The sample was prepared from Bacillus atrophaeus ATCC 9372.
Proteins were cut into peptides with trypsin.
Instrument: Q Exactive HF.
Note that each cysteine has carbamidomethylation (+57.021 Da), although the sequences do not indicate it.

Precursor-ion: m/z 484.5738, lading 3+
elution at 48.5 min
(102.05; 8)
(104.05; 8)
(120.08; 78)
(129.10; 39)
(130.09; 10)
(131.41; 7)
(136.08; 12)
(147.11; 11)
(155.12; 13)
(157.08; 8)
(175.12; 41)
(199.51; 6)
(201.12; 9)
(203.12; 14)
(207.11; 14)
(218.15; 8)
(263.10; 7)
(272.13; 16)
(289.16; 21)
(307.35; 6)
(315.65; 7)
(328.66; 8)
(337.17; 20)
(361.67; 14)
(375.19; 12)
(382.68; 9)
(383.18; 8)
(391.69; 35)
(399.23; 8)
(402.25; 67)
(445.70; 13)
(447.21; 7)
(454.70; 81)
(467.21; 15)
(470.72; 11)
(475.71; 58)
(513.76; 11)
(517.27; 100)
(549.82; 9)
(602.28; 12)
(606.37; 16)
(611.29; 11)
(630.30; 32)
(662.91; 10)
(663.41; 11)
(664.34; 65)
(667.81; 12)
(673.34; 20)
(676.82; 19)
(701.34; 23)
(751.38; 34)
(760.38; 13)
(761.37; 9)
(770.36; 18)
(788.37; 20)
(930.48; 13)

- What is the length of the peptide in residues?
  Residues: 12.

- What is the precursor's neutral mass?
  A neutral mass of 1450.700 Da follows from (m/z − 1.00728) × 3.

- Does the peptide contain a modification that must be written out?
  The answer is no.

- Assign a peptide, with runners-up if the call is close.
  VMRENASFDINR
Estimated confidence: 0.99
Other contenders: n/a

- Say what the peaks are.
  102.05 imm. E
104.05 imm. M
120.08 imm. F
175.12 y1
203.12 a2
272.13 y2-NH3
289.16 y2
315.65 b5^2
402.25 y3
517.27 y4
611.29 y10^2
630.30 b5
664.34 y5
667.81 y11-H2O^2
673.34 a6
676.82 y11^2
701.34 b6
751.38 y6
760.38 a7
770.36 b7-H2O
788.37 b7

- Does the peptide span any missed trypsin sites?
  1, C-terminal to R3.

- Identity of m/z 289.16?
  m/z 289.16 is due to y2, that is, the last 2 residues (NR), charge 1+.

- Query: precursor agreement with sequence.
  The theoretical m/z is 484.5735, which gives an error of +0.6 ppm.

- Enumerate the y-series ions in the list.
  y1, y2, y3, y4, y5, y6, y10 and y11.